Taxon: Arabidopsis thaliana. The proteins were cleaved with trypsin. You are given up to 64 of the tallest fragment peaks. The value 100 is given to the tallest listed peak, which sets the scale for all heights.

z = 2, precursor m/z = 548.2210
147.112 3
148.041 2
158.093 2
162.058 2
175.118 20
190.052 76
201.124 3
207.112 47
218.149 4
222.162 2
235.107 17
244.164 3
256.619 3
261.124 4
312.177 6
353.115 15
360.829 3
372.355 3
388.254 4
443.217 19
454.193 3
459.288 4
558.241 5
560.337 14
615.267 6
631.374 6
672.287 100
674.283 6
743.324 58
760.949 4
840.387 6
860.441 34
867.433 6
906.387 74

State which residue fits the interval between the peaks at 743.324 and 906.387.
The difference is 163.063, which corresponds to tyrosine (Y), residue mass 163.063.

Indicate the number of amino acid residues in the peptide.
It contains 9 residues.

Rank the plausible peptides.
(+42.01)-M(+15.99)YAGGDMHR (confident, 99%)

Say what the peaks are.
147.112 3 ?
148.041 2 ?
158.093 2 y1-NH3
162.058 2 a1
175.118 20 y1
190.052 76 b1
201.124 3 ?
207.112 47 int(YA-CO)
218.149 4 ?
222.162 2 ?
235.107 17 int(YA)
244.164 3 ?
256.619 3 ?
261.124 4 ?
312.177 6 y2
353.115 15 b2
360.829 3 ?
372.355 3 ?
388.254 4 ?
443.217 19 y3
454.193 3 ?
459.288 4 ?
558.241 5 y4
560.337 14 ?
615.267 6 y5
631.374 6 ?
672.287 100 y6
674.283 6 ?
743.324 58 y7
760.949 4 ?
840.387 6 ?
860.441 34 ?
867.433 6 ?
906.387 74 y8

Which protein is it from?
Flowering time control protein FY (FY, Q6NLV4), residues 1 to 9; the same sequence is also encoded elsewhere (other genes: 1).

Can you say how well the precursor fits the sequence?
The theoretical value, m/z 548.2210, yields a relative error of +0.1 ppm.

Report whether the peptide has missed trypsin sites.
The peptide contains none.

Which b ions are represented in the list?
b1 and b2.